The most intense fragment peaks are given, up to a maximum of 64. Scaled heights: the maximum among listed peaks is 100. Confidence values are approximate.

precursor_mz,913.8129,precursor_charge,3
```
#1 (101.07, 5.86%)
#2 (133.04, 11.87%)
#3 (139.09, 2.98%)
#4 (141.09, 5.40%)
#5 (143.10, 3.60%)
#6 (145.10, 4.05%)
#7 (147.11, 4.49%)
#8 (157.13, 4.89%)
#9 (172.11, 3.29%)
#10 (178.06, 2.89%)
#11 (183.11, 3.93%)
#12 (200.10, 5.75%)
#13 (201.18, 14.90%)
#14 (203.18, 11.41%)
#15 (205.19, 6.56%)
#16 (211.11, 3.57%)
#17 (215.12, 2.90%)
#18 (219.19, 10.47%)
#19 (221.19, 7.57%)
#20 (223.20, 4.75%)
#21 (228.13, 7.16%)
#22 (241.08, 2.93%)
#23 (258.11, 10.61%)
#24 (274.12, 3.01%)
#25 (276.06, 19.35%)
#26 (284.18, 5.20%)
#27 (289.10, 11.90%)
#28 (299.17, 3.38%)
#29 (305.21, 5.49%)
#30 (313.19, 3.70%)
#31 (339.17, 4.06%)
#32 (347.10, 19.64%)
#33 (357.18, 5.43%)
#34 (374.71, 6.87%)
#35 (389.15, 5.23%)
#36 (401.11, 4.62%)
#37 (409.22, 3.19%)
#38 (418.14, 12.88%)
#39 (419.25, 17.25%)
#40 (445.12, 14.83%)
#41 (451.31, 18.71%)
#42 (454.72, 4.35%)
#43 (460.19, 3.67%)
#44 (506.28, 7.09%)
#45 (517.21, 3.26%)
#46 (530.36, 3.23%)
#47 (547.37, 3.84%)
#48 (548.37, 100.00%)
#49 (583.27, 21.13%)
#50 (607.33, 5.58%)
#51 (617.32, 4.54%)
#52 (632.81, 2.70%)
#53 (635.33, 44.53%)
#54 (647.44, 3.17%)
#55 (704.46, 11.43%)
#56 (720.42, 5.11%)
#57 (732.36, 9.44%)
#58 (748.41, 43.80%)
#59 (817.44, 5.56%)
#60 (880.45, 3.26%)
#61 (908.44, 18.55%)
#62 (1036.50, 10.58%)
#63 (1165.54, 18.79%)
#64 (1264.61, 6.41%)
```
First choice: [+304.2054]-NSEIC[+57.0215]QEVQAIC[+57.0215]DALGVPK[+304.2054] 0.99
PTMs: an iTRAQ 8-plex tag on the N-terminus, carbamidomethylation on C5, carbamidomethylation on C12 and an iTRAQ 8-plex tag on K19
Molecular formula: C102[13C]14H195N31[15N]2O38S2
Share of listed intensity explained: 72%
Backbone bonds with an ion: 12 of 18
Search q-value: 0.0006
Precursor neutral mass: 2738.417 Da
Fragment ions:
- 548.37: y2
- 635.33: b3
- 748.41: b4
- 347.10: int. C[+57.0215]DA
- 276.06: int. C[+57.0215]D
- 1165.54: b7
- 451.31: y1
- 908.44: b5
- 419.25: b1
- 418.14: int. C[+57.0215]QE
- 289.10: int. C[+57.0215]Q
- 133.04: immonium C(cam)
- 704.46: y4
- 258.11: int. QE
- 1036.50: b6
- 228.13: int. VQ
- 506.28: b2
- 1264.61: b8
- 101.07: immonium Q
- 200.10: int. QA
- 607.33: a3
- 305.21: tag ion
- 357.18: int. QEV
- 389.15: int. IC[+57.0215]D
- 720.42: a4
- 617.32: b3-H2O
- 339.17: int. QEV-H2O
- 313.19: int. QAI
- 460.19: int. AIC[+57.0215]D
- 299.17: int. VQA
- 172.11: int. QA-CO
- 880.45: a5
- 517.21: int. C[+57.0215]QEV
- 530.36: y2-H2O
- 647.44: y3
- 274.12: int. IC[+57.0215]

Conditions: The biological source of the sample is Rattus rattus. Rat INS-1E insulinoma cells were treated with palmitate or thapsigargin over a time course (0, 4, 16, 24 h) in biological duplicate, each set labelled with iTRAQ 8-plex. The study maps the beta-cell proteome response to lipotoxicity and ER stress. Recorded for this sample: material: INS-1E insulinoma cells; strain: INS-1E. The proteins were cleaved with trypsin. The peptide ions were fragmented by HCD; the mass spectrometer was LTQ Orbitrap Velos.